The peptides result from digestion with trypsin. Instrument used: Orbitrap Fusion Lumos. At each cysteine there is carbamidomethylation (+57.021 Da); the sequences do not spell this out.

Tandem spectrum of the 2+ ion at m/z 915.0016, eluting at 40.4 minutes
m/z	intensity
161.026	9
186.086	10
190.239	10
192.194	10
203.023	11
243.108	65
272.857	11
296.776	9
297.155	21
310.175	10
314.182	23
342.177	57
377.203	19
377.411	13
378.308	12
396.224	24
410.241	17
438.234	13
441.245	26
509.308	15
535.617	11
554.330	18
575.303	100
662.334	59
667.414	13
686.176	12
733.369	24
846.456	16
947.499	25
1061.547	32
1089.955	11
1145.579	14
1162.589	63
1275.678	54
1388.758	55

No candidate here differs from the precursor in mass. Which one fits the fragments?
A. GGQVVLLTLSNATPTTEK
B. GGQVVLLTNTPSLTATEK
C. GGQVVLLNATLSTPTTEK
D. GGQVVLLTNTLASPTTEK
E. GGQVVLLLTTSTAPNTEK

Final answer: D, GGQVVLLTNTLASPTTEK.

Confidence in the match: high, 99%
Labelled peaks: y5 at 575.303, b3 at 243.108, y11 at 1162.589, y6 at 662.334, b4 at 342.177, y13 at 1388.758, y12 at 1275.678, y10 at 1061.547, b5 at 441.245, y9 at 947.499, y7 at 733.369, a4 at 314.182, y3 at 377.203, b6 at 554.330, y8 at 846.456, b7 at 667.414, int. GQ at 186.086